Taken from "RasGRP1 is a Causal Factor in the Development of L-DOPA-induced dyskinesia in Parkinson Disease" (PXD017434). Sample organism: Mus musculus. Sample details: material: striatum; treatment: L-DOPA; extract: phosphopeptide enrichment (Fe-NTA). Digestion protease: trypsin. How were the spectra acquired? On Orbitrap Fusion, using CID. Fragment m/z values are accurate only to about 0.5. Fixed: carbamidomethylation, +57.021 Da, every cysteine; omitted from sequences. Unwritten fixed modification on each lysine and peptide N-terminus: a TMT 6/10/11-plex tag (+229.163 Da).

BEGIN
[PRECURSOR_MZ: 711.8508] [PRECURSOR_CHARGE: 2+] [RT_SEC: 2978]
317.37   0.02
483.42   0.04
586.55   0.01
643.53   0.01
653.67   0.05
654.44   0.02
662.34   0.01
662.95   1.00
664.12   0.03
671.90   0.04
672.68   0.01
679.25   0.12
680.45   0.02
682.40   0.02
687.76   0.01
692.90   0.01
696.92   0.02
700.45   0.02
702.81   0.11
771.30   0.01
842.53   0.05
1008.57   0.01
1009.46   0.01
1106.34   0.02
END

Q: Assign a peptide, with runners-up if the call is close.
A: SPS(ph)AAGPSGGGLR [90%]; else S(ph)PSAAGPSGGGLR [10%]
Too few site-determining ions to place the modification firmly.

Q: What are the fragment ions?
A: parent-H3PO4^2+ at 662.95, parent-H2O^2+ at 702.81, y10 at 842.53, b3-H3PO4 at 483.42, y12 at 1106.34, y12-H3PO4 at 1008.57

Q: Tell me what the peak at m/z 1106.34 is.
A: m/z 1106.34 is due to y12, that is, the last 12 residues (PSAAGPSGGGLR), charge 1+.

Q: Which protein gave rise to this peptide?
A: Sphingosine 1-phosphate receptor 5 (S1pr5, Q91X56), residues 340 to 352.